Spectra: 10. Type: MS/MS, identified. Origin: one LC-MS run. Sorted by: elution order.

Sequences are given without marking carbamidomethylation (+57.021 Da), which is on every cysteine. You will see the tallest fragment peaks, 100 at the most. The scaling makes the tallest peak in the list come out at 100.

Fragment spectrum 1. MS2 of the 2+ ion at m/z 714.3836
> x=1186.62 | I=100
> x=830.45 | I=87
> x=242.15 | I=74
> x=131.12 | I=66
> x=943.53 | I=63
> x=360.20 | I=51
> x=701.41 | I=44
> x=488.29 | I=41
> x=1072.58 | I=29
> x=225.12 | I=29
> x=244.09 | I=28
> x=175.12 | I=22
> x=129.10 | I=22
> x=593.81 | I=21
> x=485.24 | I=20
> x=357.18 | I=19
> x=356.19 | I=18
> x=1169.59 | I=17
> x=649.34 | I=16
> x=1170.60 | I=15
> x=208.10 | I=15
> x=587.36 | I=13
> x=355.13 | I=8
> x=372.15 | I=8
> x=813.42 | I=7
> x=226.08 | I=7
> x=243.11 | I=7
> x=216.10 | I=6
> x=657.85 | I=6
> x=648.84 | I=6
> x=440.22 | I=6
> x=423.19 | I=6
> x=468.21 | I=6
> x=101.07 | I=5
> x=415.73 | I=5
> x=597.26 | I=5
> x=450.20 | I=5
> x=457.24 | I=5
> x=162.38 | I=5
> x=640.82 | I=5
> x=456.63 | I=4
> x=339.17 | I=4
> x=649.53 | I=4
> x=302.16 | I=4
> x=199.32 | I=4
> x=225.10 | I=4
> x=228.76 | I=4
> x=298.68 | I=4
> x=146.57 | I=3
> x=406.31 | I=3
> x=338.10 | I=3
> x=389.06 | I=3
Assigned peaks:
y1: 175.12
y3: 360.20
y4: 488.29
y5: 587.36
y6: 701.41
y7: 830.45
y7++: 415.73
y8: 943.53
y9: 1072.58
y10: 1186.62
y10++: 593.81
y11++: 657.85
b2: 242.15
b3: 356.19
b4: 485.24
y7-NH3: 813.42
y10-NH3: 1169.59
y11-H2O++: 648.84
y11-NH3++: 649.34
b2-NH3: 225.12
b3-NH3: 339.17
b4-NH3: 468.21
int NE-CO: 216.10
int NE-H2O: 226.08
int QN: 243.11
int NE: 244.09
int NEI: 357.18
int QNE: 372.15
immonium Q: 101.07
Call: LQNEIENVKGQR
Posterior probability: 99%
Modifications: none

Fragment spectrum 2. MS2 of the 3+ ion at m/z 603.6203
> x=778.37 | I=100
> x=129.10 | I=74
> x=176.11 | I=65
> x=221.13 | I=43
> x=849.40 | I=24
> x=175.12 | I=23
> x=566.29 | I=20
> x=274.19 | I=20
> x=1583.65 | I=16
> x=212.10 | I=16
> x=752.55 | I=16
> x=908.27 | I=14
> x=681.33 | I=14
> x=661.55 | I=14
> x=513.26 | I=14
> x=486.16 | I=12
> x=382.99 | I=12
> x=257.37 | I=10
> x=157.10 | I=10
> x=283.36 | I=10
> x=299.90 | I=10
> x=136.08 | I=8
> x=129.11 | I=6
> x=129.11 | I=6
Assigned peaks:
y1: 175.12
y2: 274.19
y4: 566.29
y6: 778.37
y7: 849.40
a2: 221.13
int PN: 212.10
immonium Y: 136.08
Call: FTPNEENKAPDYEVR
Posterior probability: 90%
Modifications: none
Taxon: Salmo salar

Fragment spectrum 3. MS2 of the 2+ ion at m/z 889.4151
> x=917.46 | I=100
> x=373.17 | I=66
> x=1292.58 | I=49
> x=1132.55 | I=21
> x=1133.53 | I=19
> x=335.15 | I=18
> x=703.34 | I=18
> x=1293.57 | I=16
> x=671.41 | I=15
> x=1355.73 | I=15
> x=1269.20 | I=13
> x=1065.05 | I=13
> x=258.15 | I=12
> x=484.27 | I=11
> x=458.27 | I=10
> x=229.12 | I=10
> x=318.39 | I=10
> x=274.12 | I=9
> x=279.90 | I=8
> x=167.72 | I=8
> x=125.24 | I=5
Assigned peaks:
y2: 335.15
y7: 917.46
y9: 1132.55
y10: 1292.58
y11++: 703.34
b3: 258.15
b4: 373.17
int ID: 229.12
int IC: 274.12
Call: SGIDICSQPKEVECR
Posterior probability: 90%
Modifications: only the fixed ones

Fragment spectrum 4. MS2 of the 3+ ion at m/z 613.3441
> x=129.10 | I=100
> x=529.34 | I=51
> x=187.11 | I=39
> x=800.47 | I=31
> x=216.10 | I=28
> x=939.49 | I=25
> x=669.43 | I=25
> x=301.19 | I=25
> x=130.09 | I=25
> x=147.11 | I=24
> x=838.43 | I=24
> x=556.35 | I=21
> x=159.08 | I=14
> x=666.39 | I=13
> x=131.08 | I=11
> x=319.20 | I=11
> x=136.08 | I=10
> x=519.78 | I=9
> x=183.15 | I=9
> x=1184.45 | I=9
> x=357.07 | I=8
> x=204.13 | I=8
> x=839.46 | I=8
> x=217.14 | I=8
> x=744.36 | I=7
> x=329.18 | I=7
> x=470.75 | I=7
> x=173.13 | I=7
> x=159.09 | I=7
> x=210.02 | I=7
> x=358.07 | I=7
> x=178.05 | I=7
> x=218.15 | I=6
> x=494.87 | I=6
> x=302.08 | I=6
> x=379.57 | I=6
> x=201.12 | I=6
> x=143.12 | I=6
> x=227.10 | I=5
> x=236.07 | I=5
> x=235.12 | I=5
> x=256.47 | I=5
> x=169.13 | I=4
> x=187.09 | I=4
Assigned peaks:
y1: 147.11
y2: 218.15
y3: 319.20
y5: 529.34
y6: 666.39
y8: 838.43
y9: 939.49
y10++: 519.78
b2: 159.08
b3: 216.10
b4: 329.18
b6: 556.35
b7: 669.43
b8: 800.47
y1-H2O: 129.10
y1-NH3: 130.09
y2-NH3: 201.12
y3-H2O: 301.19
a2: 131.08
int HP: 235.12
Call: SAGIKVIMVTGDHPITAK
Posterior probability: 99%
Modifications: none

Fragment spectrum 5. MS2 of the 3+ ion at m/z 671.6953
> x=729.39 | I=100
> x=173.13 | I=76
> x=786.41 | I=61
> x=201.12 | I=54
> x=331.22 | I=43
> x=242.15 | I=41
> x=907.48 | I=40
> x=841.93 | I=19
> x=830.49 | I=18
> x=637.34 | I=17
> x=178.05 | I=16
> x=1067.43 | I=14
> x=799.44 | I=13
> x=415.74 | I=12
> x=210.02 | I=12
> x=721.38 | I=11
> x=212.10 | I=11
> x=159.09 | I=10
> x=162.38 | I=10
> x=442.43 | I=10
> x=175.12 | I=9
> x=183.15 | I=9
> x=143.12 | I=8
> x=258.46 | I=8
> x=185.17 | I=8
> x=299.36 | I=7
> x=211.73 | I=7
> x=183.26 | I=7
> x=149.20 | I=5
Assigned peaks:
y1: 175.12
y2: 331.22
y7: 830.49
y7++: 415.74
y12++: 637.34
y14++: 729.39
y15++: 786.41
b2: 201.12
y16-NH3++: 841.93
a2: 173.13
int NP: 212.10
int IQ: 242.15
Call: TVIQNPSGAVTDAVITDRR
Posterior probability: 90%
Modifications: none
Taxon: Salmo salar

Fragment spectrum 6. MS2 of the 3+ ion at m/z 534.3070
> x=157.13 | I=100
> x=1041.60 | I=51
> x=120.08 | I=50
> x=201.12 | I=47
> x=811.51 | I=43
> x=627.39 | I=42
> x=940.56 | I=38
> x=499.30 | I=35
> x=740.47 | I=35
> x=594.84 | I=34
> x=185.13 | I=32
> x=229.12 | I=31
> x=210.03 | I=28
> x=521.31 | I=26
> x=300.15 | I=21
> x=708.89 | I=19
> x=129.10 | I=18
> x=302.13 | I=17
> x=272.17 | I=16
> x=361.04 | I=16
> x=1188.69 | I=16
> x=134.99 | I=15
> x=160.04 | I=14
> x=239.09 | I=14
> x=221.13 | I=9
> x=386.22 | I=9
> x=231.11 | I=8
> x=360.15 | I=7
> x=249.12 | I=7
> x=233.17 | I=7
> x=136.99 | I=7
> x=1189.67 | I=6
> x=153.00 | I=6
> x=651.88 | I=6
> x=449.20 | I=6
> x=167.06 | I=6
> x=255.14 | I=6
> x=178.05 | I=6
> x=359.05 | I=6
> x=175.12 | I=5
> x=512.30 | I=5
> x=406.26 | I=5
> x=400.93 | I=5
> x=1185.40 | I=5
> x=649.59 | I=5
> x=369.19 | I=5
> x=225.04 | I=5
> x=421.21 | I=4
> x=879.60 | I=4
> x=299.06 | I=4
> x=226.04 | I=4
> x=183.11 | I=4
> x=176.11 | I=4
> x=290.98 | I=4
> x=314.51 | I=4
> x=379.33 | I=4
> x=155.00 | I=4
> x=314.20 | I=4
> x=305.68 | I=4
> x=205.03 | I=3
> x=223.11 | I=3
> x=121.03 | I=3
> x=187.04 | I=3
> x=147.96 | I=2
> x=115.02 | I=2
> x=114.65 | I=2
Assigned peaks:
y1: 175.12
y2: 272.17
y3: 386.22
y4: 499.30
y5: 627.39
y5++: 314.20
y6: 740.47
y7: 811.51
y7++: 406.26
y8: 940.56
y9: 1041.60
y9++: 521.31
y10: 1188.69
y10++: 594.84
y12++: 708.89
b2: 185.13
b3: 300.15
y2-NH3: 255.14
y3-NH3: 369.19
y9-H2O++: 512.30
a2: 157.13
int LD-CO: 201.12
int FT-CO: 221.13
int LD: 229.12
int FT-H2O: 231.11
int FT: 249.12
int TEA: 302.13
int FTEA: 449.20
immonium F: 120.08
Call: ALDLFTEAIKLNPR
Posterior probability: 99%
Modifications: none

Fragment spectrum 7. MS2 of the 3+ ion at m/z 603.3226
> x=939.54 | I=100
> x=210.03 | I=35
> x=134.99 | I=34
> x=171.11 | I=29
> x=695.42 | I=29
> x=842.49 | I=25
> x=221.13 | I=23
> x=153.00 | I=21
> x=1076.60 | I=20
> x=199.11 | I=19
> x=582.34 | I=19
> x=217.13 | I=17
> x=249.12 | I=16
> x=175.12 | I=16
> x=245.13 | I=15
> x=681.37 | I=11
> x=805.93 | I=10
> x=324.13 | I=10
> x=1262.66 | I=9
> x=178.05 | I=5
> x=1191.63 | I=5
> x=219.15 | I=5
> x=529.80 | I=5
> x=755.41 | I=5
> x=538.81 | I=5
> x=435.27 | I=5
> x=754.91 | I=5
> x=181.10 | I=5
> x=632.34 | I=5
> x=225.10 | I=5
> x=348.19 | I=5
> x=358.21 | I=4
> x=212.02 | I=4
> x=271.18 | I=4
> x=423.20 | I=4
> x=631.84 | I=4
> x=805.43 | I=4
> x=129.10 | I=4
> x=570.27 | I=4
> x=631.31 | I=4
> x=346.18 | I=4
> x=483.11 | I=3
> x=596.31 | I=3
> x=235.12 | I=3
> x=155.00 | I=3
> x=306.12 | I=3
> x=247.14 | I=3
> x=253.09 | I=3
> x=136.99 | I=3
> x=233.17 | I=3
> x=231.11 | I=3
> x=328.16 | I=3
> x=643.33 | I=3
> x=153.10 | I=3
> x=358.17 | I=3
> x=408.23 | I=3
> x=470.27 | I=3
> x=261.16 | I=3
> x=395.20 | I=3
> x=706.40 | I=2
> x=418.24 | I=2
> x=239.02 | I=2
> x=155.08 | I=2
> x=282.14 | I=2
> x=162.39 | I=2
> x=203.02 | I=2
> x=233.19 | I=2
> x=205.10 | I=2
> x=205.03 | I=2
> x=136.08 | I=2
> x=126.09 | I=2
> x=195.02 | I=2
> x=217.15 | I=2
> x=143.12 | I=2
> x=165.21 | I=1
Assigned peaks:
y1: 175.12
y3: 435.27
y4: 582.34
y5: 695.42
y6: 842.49
y7: 939.54
y7++: 470.27
y8: 1076.60
y8++: 538.81
y9: 1191.63
y9++: 596.31
y10: 1262.66
y10++: 631.84
y11++: 681.37
y12++: 754.91
y13++: 805.43
b2: 199.11
y2-NH3: 271.18
y3-NH3: 418.24
b2-H2O: 181.10
b3-H2O: 282.14
a2: 171.11
int PF-CO: 217.13
int FV-CO: 219.15
int TF-CO: 221.13
int DH-CO: 225.10
int TF-H2O: 231.11
int FL-CO: 233.17
int HP: 235.12
int PF: 245.13
int FV: 247.14
int TF: 249.12
int DH: 253.09
int FL: 261.16
int ADH: 324.13
int PTF-H2O: 328.16
int PTF: 346.18
int TFV: 348.19
int PFL: 358.21
int FLF: 408.23
int VADH: 423.20
int PTFVAD: 631.31
Call: TPTFVADHPFLFFIR
Posterior probability: 99%
Modifications: none

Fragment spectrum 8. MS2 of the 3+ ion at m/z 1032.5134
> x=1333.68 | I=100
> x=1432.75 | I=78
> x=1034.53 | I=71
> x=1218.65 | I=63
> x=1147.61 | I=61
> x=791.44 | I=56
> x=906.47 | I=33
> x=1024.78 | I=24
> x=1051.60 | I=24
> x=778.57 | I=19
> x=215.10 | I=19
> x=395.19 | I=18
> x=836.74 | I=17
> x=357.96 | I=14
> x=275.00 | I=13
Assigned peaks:
y6: 791.44
y7: 906.47
y8: 1034.53
y9: 1147.61
y10: 1218.65
y11: 1333.68
y12: 1432.75
b2: 215.10
Call: DVDGAYMNKVELEAKVDALQDEINFLR
Posterior probability: 90%
Modifications: none

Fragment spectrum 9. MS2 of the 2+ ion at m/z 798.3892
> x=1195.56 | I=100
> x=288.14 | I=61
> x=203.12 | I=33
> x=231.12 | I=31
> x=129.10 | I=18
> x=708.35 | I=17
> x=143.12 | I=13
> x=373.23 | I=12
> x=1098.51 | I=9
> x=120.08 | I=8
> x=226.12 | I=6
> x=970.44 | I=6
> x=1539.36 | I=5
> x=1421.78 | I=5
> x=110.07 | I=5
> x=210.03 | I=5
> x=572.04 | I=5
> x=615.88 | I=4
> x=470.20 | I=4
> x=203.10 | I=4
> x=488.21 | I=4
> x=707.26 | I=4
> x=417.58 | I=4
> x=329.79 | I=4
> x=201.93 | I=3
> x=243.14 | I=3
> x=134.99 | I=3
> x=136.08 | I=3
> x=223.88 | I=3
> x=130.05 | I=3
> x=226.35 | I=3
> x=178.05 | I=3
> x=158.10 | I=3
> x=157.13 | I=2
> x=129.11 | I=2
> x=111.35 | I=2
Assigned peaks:
y6: 708.35
y10: 1098.51
y11: 1195.56
b2: 231.12
b3: 288.14
a2: 203.12
int PGA: 226.12
int PGAFD: 488.21
immonium F: 120.08
Call: MVGIPGAFDMMLTGR
Posterior probability: 90%
Modifications: none

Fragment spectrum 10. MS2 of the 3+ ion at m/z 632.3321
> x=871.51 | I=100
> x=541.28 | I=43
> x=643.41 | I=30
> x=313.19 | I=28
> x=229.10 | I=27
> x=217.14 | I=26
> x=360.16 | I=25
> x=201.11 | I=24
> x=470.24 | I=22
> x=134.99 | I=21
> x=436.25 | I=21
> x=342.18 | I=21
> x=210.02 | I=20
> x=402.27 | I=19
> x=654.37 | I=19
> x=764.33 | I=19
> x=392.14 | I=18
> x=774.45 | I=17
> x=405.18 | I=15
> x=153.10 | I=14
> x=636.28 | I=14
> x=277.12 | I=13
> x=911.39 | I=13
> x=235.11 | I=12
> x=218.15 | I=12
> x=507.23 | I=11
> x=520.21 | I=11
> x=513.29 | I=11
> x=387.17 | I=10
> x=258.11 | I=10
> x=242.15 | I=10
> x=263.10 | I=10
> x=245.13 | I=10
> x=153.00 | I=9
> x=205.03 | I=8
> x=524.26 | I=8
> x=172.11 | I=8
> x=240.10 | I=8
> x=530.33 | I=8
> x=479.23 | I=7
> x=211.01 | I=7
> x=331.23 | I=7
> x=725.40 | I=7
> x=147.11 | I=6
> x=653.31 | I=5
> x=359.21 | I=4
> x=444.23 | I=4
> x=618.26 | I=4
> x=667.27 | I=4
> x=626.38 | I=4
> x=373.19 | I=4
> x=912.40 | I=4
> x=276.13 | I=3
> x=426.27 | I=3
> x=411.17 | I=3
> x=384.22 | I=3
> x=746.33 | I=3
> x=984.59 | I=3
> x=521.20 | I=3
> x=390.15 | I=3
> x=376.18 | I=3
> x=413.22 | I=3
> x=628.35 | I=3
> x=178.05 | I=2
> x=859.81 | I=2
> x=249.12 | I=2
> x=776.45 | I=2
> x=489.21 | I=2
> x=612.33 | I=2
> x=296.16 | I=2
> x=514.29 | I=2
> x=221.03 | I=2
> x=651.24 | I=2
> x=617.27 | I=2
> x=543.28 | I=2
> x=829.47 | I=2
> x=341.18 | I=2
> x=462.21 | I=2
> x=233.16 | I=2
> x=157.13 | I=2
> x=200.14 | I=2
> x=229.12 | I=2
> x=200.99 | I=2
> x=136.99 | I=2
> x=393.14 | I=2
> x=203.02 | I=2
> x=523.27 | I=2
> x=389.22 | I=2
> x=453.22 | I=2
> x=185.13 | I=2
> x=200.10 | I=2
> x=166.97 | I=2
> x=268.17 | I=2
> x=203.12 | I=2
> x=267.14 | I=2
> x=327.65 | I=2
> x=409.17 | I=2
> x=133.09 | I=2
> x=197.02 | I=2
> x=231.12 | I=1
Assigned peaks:
y1: 147.11
y2: 218.15
y3: 331.23
y4: 402.27
y5: 530.33
y6: 643.41
y7: 774.45
y8: 871.51
y8++: 436.25
y9: 984.59
b2: 245.13
b3: 360.16
b4: 507.23
b5: 636.28
b6: 764.33
y2-H2O: 200.14
b5-H2O: 618.26
a2: 217.14
a4: 479.23
int AI-CO: 157.13
int AI: 185.13
int QA: 200.10
int PM-CO: 201.11
int PM: 229.10
int LD: 229.12
int DF-CO: 235.11
int EQ-H2O: 240.10
int LQ: 242.15
int FE-CO: 249.12
int EQ: 258.11
int DF: 263.10
int QF: 276.13
int FE: 277.12
int LQA: 313.19
int LPM: 342.18
int MLQ: 373.19
int LDF: 376.18
int QAIA: 384.22
int FEQ-H2O: 387.17
int QFL: 389.22
int DFE: 392.14
int FEQ: 405.18
int LQAI: 426.27
int MLQA: 444.23
int PMLQ: 470.24
int DFEQ: 520.21
int PMLQA: 541.28
Call: MLDFEQFLPMLQAIAK
Posterior probability: 99%
Modifications: none

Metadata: Biological source: Salmo salar. Conditions of this sample: material: skin mucus; time: 7 weeks of feeding. Proteins were subjected to digestion with trypsin. Which instrument and fragmentation? Q Exactive and HCD.